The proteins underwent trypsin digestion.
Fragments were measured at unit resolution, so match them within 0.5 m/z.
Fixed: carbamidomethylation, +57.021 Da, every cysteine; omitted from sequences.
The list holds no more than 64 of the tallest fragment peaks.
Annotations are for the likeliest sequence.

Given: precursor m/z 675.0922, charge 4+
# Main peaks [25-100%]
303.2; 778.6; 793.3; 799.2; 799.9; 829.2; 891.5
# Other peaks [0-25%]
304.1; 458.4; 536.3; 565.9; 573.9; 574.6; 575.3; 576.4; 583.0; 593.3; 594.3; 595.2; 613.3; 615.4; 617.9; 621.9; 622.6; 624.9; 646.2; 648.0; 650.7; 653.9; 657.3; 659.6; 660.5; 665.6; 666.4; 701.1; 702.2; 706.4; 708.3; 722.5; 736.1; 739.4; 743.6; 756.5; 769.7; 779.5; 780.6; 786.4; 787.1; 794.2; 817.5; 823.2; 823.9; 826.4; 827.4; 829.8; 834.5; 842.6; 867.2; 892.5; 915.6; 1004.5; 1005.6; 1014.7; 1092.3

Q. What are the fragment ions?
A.
303.2 y2 +QR
576.4 y5 +TGD
739.4 y6 +Y
826.4 y7 +S
778.6 y14++
842.6 y15++ +K
743.6 y20+++
786.4 y21+++ +Q
829.2 y22+++ +E
915.6 b8
1014.7 b9 +V
817.5 b15++
653.9 b18+++ +THS
799.2 b22+++
827.4 y7 13C

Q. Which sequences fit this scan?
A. VLEQKFGIVKGTMTTTHSYTGDQR
Est. probability: 99%

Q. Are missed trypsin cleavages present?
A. 2: after K5 and K10.

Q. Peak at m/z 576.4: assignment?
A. The peak at m/z 576.4 belongs to y5, i.e. the last 5 residues (TGDQR), charge 1+.

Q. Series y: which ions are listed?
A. y2, y5, y6, y7, y14, y15, y20, y21 and y22.